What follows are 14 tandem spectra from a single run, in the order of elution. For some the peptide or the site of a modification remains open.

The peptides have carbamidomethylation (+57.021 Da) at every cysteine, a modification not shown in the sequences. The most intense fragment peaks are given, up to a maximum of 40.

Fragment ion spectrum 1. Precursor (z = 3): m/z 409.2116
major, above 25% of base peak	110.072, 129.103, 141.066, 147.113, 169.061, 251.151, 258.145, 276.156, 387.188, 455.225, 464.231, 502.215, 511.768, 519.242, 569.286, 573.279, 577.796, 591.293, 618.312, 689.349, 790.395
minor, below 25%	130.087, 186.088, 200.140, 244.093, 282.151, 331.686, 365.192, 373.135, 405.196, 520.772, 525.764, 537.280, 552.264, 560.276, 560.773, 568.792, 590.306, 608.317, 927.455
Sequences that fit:
1) ANLHTAVNEEK 99%
Assignments: immonium H 110.072 | y(1)-H2O 129.103 | y(1)-NH3 130.087 | y(1) 147.113 | b(2)-NH3 169.061 | b(2) 186.088 | internal NE 244.093 | internal LH 251.151 | y(2)-H2O 258.145 | y(2) 276.156 | internal NLH 365.192 | internal NEE 373.135 | y(3)-H2O 387.188 | y(3) 405.196 | y(8)-H2O²⁺ 455.225 | y(8)²⁺ 464.231 | y(4)-NH3 502.215 | y(9)-H2O²⁺ 511.768 | y(4) 519.242 | y(9)²⁺ 520.772 | b(5) 537.280 | y(10)-H2O²⁺ 568.792 | y(10)-NH3²⁺ 569.286 | y(10)²⁺ 577.796 | b(6)-H2O 590.306 | b(6)-NH3 591.293 | b(6) 608.317 | y(5) 618.312 | y(6) 689.349 | y(7) 790.395 | y(8) 927.455

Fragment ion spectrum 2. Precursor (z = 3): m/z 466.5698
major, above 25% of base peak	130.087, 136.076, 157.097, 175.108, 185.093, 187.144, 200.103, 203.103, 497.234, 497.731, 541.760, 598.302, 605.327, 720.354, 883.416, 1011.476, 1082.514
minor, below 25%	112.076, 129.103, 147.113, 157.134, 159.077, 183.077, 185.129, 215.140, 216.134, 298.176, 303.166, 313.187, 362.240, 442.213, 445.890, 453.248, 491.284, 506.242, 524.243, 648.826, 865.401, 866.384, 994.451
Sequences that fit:
1) TTLAQYDNESKK 99%
Assignments: y(1)-H2O 129.103 | y(1)-NH3 130.087 | immonium Y 136.076 | y(1) 147.113 | internal LA-CO 157.134 | a(2) 175.108 | b(2)-H2O 185.093 | internal LA 185.129 | internal TL-CO 187.144 | internal AQ 200.103 | b(2) 203.103 | internal TL 215.140 | internal SK 216.134 | b(3)-H2O 298.176 | y(5)²⁺ 303.166 | internal LAQ 313.187 | y(3) 362.240 | y(7)²⁺ 442.213 | y(4) 491.284 | y(8)-H2O²⁺ 497.234 | y(8)-NH3²⁺ 497.731 | y(8)²⁺ 506.242 | y(9)²⁺ 541.760 | y(10)²⁺ 598.302 | y(5) 605.327 | y(11)²⁺ 648.826 | y(6) 720.354 | y(7)-H2O 865.401 | y(7)-NH3 866.384 | y(7) 883.416 | y(8)-NH3 994.451 | y(8) 1011.476 | y(9) 1082.514

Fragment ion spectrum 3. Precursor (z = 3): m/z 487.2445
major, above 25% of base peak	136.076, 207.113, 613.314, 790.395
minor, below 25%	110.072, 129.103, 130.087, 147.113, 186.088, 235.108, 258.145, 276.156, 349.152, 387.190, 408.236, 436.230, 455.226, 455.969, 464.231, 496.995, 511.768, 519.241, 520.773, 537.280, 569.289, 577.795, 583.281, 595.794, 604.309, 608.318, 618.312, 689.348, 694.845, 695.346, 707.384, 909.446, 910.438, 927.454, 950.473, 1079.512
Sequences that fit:
1) AYANLHTAVNEEK 99%
Assignments: immonium H 110.072 | y(1)-H2O 129.103 | y(1)-NH3 130.087 | immonium Y 136.076 | y(1) 147.113 | internal AN 186.088 | a(2) 207.113 | b(2) 235.108 | y(2)-H2O 258.145 | y(2) 276.156 | internal YAN 349.152 | y(3)-H2O 387.190 | internal ANLH 436.230 | y(8)-H2O²⁺ 455.226 | y(8)²⁺ 464.231 | y(9)-H2O²⁺ 511.768 | y(4) 519.241 | y(9)²⁺ 520.773 | y(10)²⁺ 577.795 | y(11)-H2O²⁺ 604.309 | y(11)²⁺ 613.314 | y(5) 618.312 | y(6) 689.348 | y(12)²⁺ 694.845 | y(12)²⁺ isotope 695.346 | y(7) 790.395 | y(8)-H2O 909.446 | y(8) 927.454

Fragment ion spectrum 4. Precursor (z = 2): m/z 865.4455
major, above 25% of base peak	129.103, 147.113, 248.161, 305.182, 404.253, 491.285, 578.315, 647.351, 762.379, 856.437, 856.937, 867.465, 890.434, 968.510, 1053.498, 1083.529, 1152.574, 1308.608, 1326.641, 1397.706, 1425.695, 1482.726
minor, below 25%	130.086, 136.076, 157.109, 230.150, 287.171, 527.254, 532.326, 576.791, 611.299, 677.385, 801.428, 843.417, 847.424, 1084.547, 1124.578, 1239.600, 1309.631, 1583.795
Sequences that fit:
1) RYVLDDQYVSSVGTK 99%
Assignments: y(1)-H2O 129.103 | y(1)-NH3 130.086 | immonium Y 136.076 | y(1) 147.113 | y(2)-H2O 230.150 | y(2) 248.161 | y(3)-H2O 287.171 | y(3) 305.182 | y(4) 404.253 | y(5) 491.285 | b(8)²⁺ 527.254 | b(4) 532.326 | b(9)²⁺ 576.791 | y(6) 578.315 | b(10)-H2O²⁺ 611.299 | b(5) 647.351 | y(7) 677.385 | b(6) 762.379 | p-H2O²⁺ 856.437 | p-NH3²⁺ 856.937 | b(7) 890.434 | y(9) 968.510 | b(8) 1053.498 | y(10) 1083.529 | a(9) 1124.578 | b(9) 1152.574 | b(10) 1239.600 | b(11)-H2O 1308.608 | b(11) 1326.641 | a(12) 1397.706 | b(12) 1425.695 | b(13) 1482.726 | b(14) 1583.795

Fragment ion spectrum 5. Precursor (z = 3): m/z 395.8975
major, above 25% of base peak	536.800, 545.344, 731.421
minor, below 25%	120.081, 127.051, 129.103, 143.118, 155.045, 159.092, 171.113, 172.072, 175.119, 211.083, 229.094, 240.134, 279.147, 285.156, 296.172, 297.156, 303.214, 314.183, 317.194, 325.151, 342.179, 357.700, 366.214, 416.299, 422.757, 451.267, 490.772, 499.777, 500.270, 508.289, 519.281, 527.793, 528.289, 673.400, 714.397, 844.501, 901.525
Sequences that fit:
1) LGNGIWELKR 99%
Assignments: a(2) 143.118 | immonium W 159.092 | b(2) 171.113 | internal GN 172.072 | y(1) 175.119 | internal GNG 229.094 | b(3) 285.156 | y(2) 303.214 | a(4) 314.183 | b(4)-NH3 325.151 | b(4) 342.179 | y(5)-NH3²⁺ 357.700 | y(5)²⁺ 366.214 | y(3) 416.299 | y(6)²⁺ 422.757 | y(7)²⁺ 451.267 | y(8)-NH3²⁺ 499.777 | y(8)²⁺ 508.289 | y(9)-H2O²⁺ 527.793 | y(9)-NH3²⁺ 528.289 | y(9)²⁺ 536.800 | y(4) 545.344 | y(5)-NH3 714.397 | y(5) 731.421 | y(6) 844.501 | y(7) 901.525

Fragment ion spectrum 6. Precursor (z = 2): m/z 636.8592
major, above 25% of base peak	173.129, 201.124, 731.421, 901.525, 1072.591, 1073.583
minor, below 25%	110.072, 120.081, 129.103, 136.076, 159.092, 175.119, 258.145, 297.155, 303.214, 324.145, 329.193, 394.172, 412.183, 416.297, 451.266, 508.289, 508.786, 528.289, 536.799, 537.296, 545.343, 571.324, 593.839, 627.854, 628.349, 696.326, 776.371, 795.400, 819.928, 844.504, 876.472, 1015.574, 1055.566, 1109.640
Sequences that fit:
1) SLGNGIWELKR 99%
Assignments: immonium W 159.092 | a(2) 173.129 | y(1) 175.119 | b(2) 201.124 | b(3) 258.145 | y(2) 303.214 | b(5)-NH3 412.183 | y(3) 416.297 | y(7)²⁺ 451.266 | y(8)²⁺ 508.289 | y(8)²⁺ isotope 508.786 | y(9)-NH3²⁺ 528.289 | y(9)²⁺ 536.799 | y(9)²⁺ isotope 537.296 | y(4) 545.343 | p-H2O²⁺ 627.854 | p-NH3²⁺ 628.349 | y(5) 731.421 | y(6) 844.504 | y(7) 901.525 | y(8) 1015.574 | y(9)-NH3 1055.566 | y(9) 1072.591

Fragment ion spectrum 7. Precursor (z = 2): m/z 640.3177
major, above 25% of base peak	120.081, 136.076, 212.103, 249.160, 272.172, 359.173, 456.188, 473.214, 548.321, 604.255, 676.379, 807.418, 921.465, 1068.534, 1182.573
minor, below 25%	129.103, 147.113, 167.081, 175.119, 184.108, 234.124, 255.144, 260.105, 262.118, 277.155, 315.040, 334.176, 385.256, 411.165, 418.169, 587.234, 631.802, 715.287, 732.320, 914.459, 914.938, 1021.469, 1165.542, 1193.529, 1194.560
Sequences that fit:
1) PNFNMQYIPR 99%
Assignments: immonium F 120.081 | immonium Y 136.076 | y(1) 175.119 | a(2) 184.108 | b(2) 212.103 | internal NF-CO 234.124 | internal YI-CO 249.160 | y(2)-NH3 255.144 | internal MQ 260.105 | internal NF 262.118 | y(2) 272.172 | internal YI 277.155 | b(3) 359.173 | y(3) 385.256 | b(4)-NH3 456.188 | b(4) 473.214 | y(4) 548.321 | b(5)-NH3 587.234 | b(5) 604.255 | p-NH3²⁺ 631.802 | y(5) 676.379 | b(6)-NH3 715.287 | b(6) 732.320 | y(6) 807.418 | y(7) 921.465 | y(8) 1068.534 | y(9)-NH3 1165.542 | y(9) 1182.573

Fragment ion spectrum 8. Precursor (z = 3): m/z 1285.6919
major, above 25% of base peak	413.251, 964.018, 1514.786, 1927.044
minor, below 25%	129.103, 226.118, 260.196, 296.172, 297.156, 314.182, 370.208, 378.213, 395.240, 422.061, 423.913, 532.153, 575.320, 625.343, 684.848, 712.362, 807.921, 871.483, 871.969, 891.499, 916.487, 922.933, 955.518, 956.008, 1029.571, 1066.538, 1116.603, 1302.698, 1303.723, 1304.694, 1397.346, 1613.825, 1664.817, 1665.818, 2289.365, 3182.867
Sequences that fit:
1) [+42.0106]-HNSAGMITRLRHPVSTKANKVPDSVSLGNGIWELK 90%
Assignments: y(1)-H2O 129.103 | y(2) 260.196 | internal KAN 314.182 | internal ANKV 413.251 | y(4) 575.320 | y(16)²⁺ 871.483 | y(8) 916.487 | b(17)-H2O²⁺ 956.008 | y(18)²⁺ 964.018 | y(9) 1029.571 | y(10) 1116.603 | y(12) 1302.698 | y(14) 1514.786 | y(18) 1927.044

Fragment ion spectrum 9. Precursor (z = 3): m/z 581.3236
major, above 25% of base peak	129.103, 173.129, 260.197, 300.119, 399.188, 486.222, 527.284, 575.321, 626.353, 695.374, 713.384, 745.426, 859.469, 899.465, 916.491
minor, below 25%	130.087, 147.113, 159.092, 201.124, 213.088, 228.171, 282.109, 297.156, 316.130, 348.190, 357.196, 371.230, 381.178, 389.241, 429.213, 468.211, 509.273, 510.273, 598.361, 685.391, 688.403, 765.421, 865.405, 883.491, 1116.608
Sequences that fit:
1) KVPDSVSLGNGIWELK 99%
Assignments: y(1)-H2O 129.103 | y(1)-NH3 130.087 | y(1) 147.113 | immonium W 159.092 | internal SL-CO 173.129 | internal SL 201.124 | internal PD 213.088 | b(2) 228.171 | y(2) 260.197 | internal PDS-H2O 282.109 | internal PDS 300.119 | internal WE 316.130 | b(7)-H2O²⁺ 348.190 | b(7)²⁺ 357.196 | y(3)-H2O 371.230 | y(3) 389.241 | internal VPDS 399.188 | internal IWE 429.213 | internal PDSVS 486.222 | b(5)-H2O 509.273 | b(5) 527.284 | y(4) 575.321 | a(6) 598.361 | b(6) 626.353 | a(7) 685.391 | y(5) 688.403 | b(7)-H2O 695.374 | b(7) 713.384 | y(6) 745.426 | y(7) 859.469 | b(9) 883.491 | y(8)-NH3 899.465 | y(8) 916.491 | y(10) 1116.608

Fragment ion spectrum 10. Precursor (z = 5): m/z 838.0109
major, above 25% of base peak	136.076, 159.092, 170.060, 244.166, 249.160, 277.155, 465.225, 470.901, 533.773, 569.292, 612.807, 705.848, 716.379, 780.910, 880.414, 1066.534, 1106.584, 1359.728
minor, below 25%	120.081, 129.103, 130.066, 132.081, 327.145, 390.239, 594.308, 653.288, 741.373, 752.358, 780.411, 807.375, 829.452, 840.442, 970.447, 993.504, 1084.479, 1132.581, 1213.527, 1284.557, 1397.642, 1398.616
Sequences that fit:
1) [+42.0106]-DFGMTRYVLDDQYVSSVGTKFPVKWSAPEVFHYFK 55%
Assignments: immonium F 120.081 | y(1)-H2O 129.103 | immonium Y 136.076 | immonium W 159.092 | y(2)-NH3 277.155 | y(11)³⁺ 470.901 | y(8)²⁺ 533.773 | y(9)²⁺ 569.292 | y(4) 594.308 | y(10)²⁺ 612.807 | y(11)²⁺ 705.848 | y(5) 741.373 | y(6) 840.442 | y(8) 1066.534

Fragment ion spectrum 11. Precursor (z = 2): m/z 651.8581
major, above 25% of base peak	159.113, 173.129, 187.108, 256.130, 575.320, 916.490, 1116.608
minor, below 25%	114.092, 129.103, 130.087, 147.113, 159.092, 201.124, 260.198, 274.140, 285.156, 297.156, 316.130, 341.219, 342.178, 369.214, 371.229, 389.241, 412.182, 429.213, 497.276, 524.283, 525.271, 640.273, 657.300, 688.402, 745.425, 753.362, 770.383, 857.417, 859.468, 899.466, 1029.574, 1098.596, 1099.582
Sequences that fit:
1) SVSLGNGIWELK 99%
Assignments: y(1)-H2O 129.103 | y(1)-NH3 130.087 | y(1) 147.113 | immonium W 159.092 | a(2) 159.113 | internal SL-CO 173.129 | b(2) 187.108 | internal SL 201.124 | b(3)-H2O 256.130 | y(2) 260.198 | b(3) 274.140 | internal LGN 285.156 | internal WE 316.130 | internal LGNG 342.178 | b(4)-H2O 369.214 | y(3)-H2O 371.229 | y(3) 389.241 | internal IWE 429.213 | y(4) 575.320 | y(5) 688.402 | y(6) 745.425 | y(7) 859.468 | y(8)-NH3 899.466 | y(8) 916.490 | y(9) 1029.574 | y(10)-H2O 1098.596 | y(10)-NH3 1099.582 | y(10) 1116.608

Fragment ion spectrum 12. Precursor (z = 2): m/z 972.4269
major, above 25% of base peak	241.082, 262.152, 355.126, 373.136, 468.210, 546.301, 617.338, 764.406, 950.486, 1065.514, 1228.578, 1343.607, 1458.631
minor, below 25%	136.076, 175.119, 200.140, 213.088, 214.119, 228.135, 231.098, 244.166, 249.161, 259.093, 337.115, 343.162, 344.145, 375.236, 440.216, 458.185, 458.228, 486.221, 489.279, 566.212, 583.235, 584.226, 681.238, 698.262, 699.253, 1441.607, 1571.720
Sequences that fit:
1) EENLDDYDWFAGNISR 99%
Assignments: immonium Y 136.076 | y(1) 175.119 | internal NL-CO 200.140 | internal NL 228.135 | a(2) 231.098 | b(2)-H2O 241.082 | b(2) 259.093 | y(2) 262.152 | internal NLD 343.162 | internal LDD 344.145 | b(3)-H2O 355.126 | b(3) 373.136 | y(3) 375.236 | a(4) 458.228 | b(4)-H2O 468.210 | b(4) 486.221 | y(4) 489.279 | y(5) 546.301 | b(5)-H2O 583.235 | b(5)-NH3 584.226 | y(6) 617.338 | b(6)-H2O 698.262 | b(6)-NH3 699.253 | y(7) 764.406 | y(8) 950.486 | y(9) 1065.514 | y(10) 1228.578 | y(11) 1343.607 | y(12)-NH3 1441.607 | y(12) 1458.631 | y(13) 1571.720

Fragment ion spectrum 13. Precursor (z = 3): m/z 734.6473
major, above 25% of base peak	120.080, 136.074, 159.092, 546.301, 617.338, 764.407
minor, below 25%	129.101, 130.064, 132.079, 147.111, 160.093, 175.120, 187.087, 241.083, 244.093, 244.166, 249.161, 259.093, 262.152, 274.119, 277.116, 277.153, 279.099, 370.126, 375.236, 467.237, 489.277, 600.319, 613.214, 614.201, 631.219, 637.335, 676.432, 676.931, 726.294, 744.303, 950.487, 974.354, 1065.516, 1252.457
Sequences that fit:
1) EEEENLDDYDWFAGNISR 99%
Assignments: immonium F 120.080 | immonium Y 136.074 | immonium W 159.092 | y(1) 175.120 | b(2)-H2O 241.083 | internal EN 244.093 | b(2) 259.093 | y(2) 262.152 | internal DY 279.099 | b(3)-H2O 370.126 | y(3) 375.236 | y(8)-NH3²⁺ 467.237 | y(4) 489.277 | y(5) 546.301 | b(5)-H2O 613.214 | b(5)-NH3 614.201 | y(6) 617.338 | b(5) 631.219 | b(6)-H2O 726.294 | b(6) 744.303 | y(7) 764.407 | y(8) 950.487 | b(8) 974.354 | y(9) 1065.516 | b(10) 1252.457

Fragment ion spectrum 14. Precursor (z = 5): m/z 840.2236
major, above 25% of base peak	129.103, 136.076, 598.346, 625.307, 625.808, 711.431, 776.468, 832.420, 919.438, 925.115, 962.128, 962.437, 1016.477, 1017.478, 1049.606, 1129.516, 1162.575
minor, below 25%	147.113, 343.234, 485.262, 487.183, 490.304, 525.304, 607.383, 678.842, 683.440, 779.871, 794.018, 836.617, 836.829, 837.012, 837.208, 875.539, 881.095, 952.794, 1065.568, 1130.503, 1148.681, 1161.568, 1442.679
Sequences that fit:
1) CLVDRDLCVKVSDFGMTRYVLDDQYVSSVGTKFPVK 60%
Assignments: y(1)-H2O 129.103 | immonium Y 136.076 | y(1) 147.113 | y(3) 343.234 | y(4) 490.304 | y(10)²⁺ 525.304 | y(7) 776.468 | p-H2O⁵⁺ 836.617 | y(8) 875.539 | y(10) 1049.606

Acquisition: The sample analysed here came from Homo sapiens. MS2 fragmentation method: HCD.